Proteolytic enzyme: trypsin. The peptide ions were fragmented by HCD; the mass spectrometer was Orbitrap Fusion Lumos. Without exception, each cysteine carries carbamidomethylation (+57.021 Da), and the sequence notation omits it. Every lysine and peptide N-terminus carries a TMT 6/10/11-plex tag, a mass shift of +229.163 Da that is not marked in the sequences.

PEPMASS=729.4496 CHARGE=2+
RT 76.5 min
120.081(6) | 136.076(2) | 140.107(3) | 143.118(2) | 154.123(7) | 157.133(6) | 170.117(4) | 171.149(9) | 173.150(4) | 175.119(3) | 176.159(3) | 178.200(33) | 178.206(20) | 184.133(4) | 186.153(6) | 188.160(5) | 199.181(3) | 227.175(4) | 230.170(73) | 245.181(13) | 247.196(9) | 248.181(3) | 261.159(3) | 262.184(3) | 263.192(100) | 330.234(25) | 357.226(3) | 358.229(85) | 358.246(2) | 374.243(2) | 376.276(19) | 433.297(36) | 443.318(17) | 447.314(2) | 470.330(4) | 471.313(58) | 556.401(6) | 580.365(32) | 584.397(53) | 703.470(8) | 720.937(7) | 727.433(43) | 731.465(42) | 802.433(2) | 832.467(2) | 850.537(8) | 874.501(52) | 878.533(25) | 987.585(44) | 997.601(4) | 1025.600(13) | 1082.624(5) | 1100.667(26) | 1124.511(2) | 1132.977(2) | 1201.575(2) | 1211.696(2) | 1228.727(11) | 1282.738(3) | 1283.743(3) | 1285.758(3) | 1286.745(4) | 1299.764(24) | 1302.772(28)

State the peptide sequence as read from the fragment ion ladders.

Taking the precursor at m/z 729.4496 with its charge of 2+, we get a neutral mass of 1456.885 Da.

With water plus a proton (19.018) as the starting point, the y ladder from the C-terminus reads:
y1 376.276: +357.258 = K(+229.16)
y2 433.297: +57.021 = G
y3 580.365: +147.068 = F
y4 727.433: +147.068 = F
y5 874.501: +147.068 = F
y6 987.585: +113.084 = L/I
y7 1100.667: +113.082 = L/I
Subtract the last y ion from the whole peptide (MH+): 357.22 = Q with the terminal +229.16

b series, N-terminal residue first, counted from a proton (1.007):
b1 358.229: +357.222 = Q with the terminal +229.16
b2 471.313: +113.084 = L/I
b3 584.397: +113.084 = L/I
b4 731.465: +147.068 = F
b5 878.533: +147.068 = F
b6 1025.600: +147.067 = F
b7 1082.624: +57.024 = G
Remainder from the last b ion to MH+ minus water: 357.26 = K(+229.16)

Matched peptide: QILFFFGK. Calculated mass: 1456.885 Da. Caveat: nothing in these steps tells L from I.

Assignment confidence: almost certain
Fragment ions: imm(F) = 120.081 | int. IL-CO = 199.181 | int. IL = 227.175 | tag ion = 230.170 | int. LF = 261.159 | a1 = 330.234 | b1 = 358.229 | int. ILF = 374.243 | y1 = 376.276 | y2 = 433.297 | a2 = 443.318 | b2 = 471.313 | a3 = 556.401 | y3 = 580.365 | b3 = 584.397 | a4 = 703.470 | precursor-NH3²⁺ = 720.937 | y4 = 727.433 | b4 = 731.465 | a5 = 850.537 | y5 = 874.501 | b5 = 878.533 | y6 = 987.585 | a6 = 997.601 | b6 = 1025.600 | b7 = 1082.624 | y7 = 1100.667